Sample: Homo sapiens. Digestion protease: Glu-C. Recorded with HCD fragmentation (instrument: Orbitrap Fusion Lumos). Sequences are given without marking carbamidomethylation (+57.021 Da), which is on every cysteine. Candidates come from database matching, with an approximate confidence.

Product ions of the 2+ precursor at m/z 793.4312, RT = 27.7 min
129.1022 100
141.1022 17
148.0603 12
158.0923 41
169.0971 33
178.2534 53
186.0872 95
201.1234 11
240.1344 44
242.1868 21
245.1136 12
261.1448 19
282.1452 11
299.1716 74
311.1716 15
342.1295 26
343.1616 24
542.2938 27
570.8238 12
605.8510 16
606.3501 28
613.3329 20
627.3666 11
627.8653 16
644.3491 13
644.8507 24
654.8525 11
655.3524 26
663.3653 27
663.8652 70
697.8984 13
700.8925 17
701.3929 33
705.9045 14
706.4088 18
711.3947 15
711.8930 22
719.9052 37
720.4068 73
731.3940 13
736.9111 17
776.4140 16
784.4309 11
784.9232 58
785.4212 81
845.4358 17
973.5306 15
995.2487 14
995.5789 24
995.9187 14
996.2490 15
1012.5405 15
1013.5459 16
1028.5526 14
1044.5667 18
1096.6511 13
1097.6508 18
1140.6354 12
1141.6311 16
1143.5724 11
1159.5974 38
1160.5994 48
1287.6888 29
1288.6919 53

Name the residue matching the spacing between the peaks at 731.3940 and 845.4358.
Observed difference: 114.0418. Matching residue: asparagine (N). Residue mass: 114.0429.

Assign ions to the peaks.
148.0603 y(1), 261.1448 y(2), 731.3940 y(6), 845.4358 y(7), 973.5306 y(8), 1044.5667 y(9), 1159.5974 y(10), 1287.6888 y(11), 644.3491 y(11)++, 700.8925 y(12)++, 186.0872 b(2), 299.1716 b(3), 542.2938 b(5), 613.3329 b(6), 1096.6511 b(10), 605.8510 b(11)++, 663.3653 b(12)++, 719.9052 b(13)++, 282.1452 b(3)-NH3, 654.8525 b(12)-NH3++, 711.3947 b(13)-NH3++, 158.0923 a(2), 784.4309 p-H2O++, 784.9232 p-NH3++, 343.1616 internal LND, 711.8930 b(13)-NH3++ isotope, 785.4212 p-NH3++ isotope, 1097.6508 b(10) isotope, 1160.5994 y(10) isotope

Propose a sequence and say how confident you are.
NALKDAKNKLNDLE (near certain)

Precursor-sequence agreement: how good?
Theory gives m/z 793.4308; the error is then +0.4 ppm.